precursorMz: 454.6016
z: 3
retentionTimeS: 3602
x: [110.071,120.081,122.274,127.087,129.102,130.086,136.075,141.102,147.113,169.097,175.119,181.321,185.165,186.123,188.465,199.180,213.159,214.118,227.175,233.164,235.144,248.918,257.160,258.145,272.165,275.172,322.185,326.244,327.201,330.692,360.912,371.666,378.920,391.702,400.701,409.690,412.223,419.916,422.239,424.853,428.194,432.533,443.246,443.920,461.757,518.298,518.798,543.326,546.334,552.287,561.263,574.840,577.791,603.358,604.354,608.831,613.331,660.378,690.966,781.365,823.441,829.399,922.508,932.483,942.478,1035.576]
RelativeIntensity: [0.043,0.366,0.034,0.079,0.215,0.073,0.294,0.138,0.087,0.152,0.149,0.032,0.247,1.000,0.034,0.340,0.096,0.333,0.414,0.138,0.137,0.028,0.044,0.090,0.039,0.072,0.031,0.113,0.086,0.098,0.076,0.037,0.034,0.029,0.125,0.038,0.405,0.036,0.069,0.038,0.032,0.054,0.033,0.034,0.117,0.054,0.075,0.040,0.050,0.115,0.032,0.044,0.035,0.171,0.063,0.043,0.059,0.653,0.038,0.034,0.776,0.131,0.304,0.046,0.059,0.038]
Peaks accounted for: 136.075 imm Y, 175.119 y1, 185.165 int VL-CO, 186.123 a2, 199.180 int LL-CO, 213.159 int VL, 214.118 b2, 227.175 int LL, 326.244 int VLL, 327.201 b3, 330.692 y7^2+, 412.223 y8^2+, 461.757 y9^2+, 518.298 y10^2+, 546.334 y5, 574.840 y11^2+, 603.358 y6, 660.378 y7, 823.441 y8, 922.508 y9
Top candidate: NVLLVYGGGSVKR
ID confidence: 0.99
Other possibilities: none close
Modifications: none; Calculated monoisotopic mass: 1360.7827 Da; Precursor error: +0.2 ppm; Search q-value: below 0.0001; Protein match: YugJ (BATR1942_13530, A0ABN3ZCA4); Measured neutral mass: 1360.783 Da; Stretches of unproven order: N1-V2, G9-K12

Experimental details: The sample comes from Bacillus atrophaeus ATCC 9372. Experimental condition: strain: ATCC 9372; material: spores; extract: SDS-PAGE single band, trypsin digest. Enzyme used for proteolysis: trypsin. Data acquired on Q Exactive HF.